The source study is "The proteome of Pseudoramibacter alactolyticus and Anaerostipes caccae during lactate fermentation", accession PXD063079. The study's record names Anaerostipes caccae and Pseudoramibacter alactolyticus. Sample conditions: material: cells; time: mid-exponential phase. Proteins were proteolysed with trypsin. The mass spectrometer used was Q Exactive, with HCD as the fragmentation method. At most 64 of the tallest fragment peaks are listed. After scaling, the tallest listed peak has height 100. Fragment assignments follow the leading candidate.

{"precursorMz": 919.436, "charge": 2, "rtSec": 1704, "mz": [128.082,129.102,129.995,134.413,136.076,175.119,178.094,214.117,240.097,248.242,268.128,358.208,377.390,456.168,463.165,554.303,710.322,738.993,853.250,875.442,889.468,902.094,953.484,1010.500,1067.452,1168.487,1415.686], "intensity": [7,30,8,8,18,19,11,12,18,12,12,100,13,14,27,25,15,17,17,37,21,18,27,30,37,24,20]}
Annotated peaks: 175.119 is y1 +R, 710.322 is y5, 1067.452 is y8 +PME, 1168.487 is y9 +T, 136.076 is Imm-Y
Assignment: AKDIELTPMEEDYQR - fairly confident
Explained intensity: 19% | Bonds covered: 4 of 14 | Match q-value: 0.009 | Species: Pseudoramibacter alactolyticus | Order taken from the database: A1-L6, P8-E10, E11-Q14